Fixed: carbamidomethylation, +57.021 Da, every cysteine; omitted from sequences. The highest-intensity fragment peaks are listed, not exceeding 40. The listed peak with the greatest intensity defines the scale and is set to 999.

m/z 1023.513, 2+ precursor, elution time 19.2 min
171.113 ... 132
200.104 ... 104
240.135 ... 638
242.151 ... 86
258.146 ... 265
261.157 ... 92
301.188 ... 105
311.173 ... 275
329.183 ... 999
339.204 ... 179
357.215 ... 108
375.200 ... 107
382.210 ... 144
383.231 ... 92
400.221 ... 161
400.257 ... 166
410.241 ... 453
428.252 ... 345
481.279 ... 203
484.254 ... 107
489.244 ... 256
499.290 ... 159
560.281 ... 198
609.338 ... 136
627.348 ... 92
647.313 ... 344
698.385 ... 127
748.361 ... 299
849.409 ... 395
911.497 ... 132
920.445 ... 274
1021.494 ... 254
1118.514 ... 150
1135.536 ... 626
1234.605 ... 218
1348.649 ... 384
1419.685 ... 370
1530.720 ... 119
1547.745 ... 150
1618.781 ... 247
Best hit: ASVAVAQANVNTATTSANNNK
Confidence in the match: 98%
Mods: none; Elemental formula: C82H140N28O33; Calculated mass: 2045.0138 Da; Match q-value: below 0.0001; Precursor neutral mass: 2045.011 Da; Order not shown by the fragments: A1-V3, N20-K21
Labelled peaks:
* 261.157 = y2 +NK
* 375.200 = y3 +N
* 489.244 = y4 +N
* 560.281 = y5 +A
* 647.313 = y6 +S
* 748.361 = y7 +T
* 849.409 = y8 +T
* 920.445 = y9 +A
* 1021.494 = y10 +T
* 1135.536 = y11 +N
* 1234.605 = y12 +V
* 1348.649 = y13 +N
* 1419.685 = y14 +A
* 1547.745 = y15 +Q
* 1618.781 = y16 +A
* 258.146 = b3 +ASV
* 329.183 = b4 +A
* 428.252 = b5 +V
* 499.290 = b6 +A
* 627.348 = b7 +Q
* 698.385 = b8 +A
* 911.497 = b10 +NV
* 1118.514 = y11-NH3
* 1530.720 = y15-NH3
* 240.135 = b3-H2O
* 311.173 = b4-H2O
* 410.241 = b5-H2O
* 481.279 = b6-H2O
* 609.338 = b7-H2O
* 301.188 = a4
* 400.257 = a5
* 171.113 = internal VA
* 200.104 = internal AQ
* 242.151 = internal AVA
* 357.215 = internal SVAV

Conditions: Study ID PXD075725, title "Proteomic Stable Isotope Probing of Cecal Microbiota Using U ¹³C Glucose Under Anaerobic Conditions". Peptides were generated by digestion with trypsin. Spectra were acquired by HCD fragmentation; the instrument was Orbitrap Fusion Lumos.